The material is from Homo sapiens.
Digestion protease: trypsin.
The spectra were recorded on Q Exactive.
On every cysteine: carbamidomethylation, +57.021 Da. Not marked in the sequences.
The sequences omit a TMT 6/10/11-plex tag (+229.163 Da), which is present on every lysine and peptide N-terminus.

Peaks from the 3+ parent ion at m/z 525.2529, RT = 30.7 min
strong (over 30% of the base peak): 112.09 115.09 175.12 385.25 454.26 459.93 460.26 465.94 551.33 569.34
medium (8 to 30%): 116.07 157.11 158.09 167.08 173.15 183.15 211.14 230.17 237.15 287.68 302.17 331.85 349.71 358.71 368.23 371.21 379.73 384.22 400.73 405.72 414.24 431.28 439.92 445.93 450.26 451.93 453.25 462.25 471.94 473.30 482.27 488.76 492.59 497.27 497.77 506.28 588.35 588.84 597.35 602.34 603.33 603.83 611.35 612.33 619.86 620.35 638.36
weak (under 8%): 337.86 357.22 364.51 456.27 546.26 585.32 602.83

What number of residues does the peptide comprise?
It contains 10 residues.

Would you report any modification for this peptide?
Yes, the peptide carries phosphorylation on S5 and phosphorylation on S7.

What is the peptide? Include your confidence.
1. SRERS(+79.97)PS(+79.97)PLR | firm

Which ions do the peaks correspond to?
immonium R-NH3 112.09 | y1-H2O 157.11 | y1-NH3 158.09 | y1 175.12 | tag ion 230.17 | b2^2+ 237.15 | y3-NH3 368.23 | b4-NH3^2+ 371.21 | b4^2+ 379.73 | y3 385.25 | b5-H3PO4^2+ 414.24 | b2-NH3 456.27 | b2 473.30 | parent-H3PO4^3+ 492.59 | b7-H3PO4^2+ 546.26 | y5-H3PO4 551.33 | b3-NH3 585.32 | b3 602.34

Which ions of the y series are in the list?
y1 and y3.

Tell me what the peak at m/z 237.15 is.
mz=237.15; ion=b2^2+; description=the first 2 residues (SR), charge 2+